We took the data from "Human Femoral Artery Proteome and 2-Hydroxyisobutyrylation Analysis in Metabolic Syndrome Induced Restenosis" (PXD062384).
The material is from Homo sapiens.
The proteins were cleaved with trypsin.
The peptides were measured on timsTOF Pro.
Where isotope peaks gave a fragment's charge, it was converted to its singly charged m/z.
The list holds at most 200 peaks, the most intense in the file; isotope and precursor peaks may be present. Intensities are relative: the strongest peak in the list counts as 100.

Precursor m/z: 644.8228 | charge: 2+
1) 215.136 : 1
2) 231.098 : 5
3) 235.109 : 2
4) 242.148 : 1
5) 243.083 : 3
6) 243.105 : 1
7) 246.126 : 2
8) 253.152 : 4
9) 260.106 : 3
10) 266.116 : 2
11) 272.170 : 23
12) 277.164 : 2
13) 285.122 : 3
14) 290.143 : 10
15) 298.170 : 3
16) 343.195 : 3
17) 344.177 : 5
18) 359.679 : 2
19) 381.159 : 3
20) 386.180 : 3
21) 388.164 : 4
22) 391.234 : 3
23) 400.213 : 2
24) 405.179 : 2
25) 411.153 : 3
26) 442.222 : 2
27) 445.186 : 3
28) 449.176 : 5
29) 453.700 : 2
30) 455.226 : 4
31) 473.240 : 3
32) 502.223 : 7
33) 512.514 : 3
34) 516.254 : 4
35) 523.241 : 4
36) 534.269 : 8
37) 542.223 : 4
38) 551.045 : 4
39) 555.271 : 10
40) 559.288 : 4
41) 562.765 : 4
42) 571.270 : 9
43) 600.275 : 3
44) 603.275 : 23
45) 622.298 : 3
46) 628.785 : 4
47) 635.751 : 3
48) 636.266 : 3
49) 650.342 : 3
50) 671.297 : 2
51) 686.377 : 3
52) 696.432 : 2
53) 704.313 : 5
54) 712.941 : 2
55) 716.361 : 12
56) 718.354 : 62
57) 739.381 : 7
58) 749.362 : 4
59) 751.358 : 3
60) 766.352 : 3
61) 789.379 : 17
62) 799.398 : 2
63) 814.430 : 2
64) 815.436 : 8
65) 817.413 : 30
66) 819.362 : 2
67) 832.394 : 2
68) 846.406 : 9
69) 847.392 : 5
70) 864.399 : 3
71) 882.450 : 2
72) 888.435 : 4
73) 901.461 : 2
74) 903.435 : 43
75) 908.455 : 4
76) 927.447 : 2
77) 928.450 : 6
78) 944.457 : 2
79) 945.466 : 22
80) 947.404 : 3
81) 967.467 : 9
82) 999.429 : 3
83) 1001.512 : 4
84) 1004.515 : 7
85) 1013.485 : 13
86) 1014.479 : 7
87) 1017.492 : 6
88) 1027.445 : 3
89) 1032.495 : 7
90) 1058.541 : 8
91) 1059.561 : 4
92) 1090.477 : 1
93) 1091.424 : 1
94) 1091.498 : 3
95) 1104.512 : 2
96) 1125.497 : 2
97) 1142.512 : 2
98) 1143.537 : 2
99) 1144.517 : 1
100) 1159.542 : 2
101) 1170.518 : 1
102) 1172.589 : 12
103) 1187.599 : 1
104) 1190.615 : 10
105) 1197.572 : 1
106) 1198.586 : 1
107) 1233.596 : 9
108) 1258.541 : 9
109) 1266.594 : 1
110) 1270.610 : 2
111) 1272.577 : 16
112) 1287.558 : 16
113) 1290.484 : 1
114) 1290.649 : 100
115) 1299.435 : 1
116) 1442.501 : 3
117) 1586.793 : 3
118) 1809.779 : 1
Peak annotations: 817.413 [y7]; 272.170 [y2]; 603.275 [y5]; 945.466 [y8]; 716.361 [y6]; 555.271 [b5-H2O]; 1058.541 [y9]; 502.223 [y4]; 1017.492 [b9]; 928.450 [y8-NH3]; 231.098 [b2]; 344.177 [b3]; 473.240 [y8^2]; 686.377 [b6]; 799.398 [y7-H2O]; 927.447 [y8-H2O]; 1187.599 [y10]
Likeliest peptide: TELQTITN(+0.98)DPR (prob. 90%)
Matched intensity: 22%; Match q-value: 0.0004; Source protein: Collagen alpha-3(VI) chain (COL6A3, P12111); Residues: 1581-1591; Observed mass: 1287.631 Da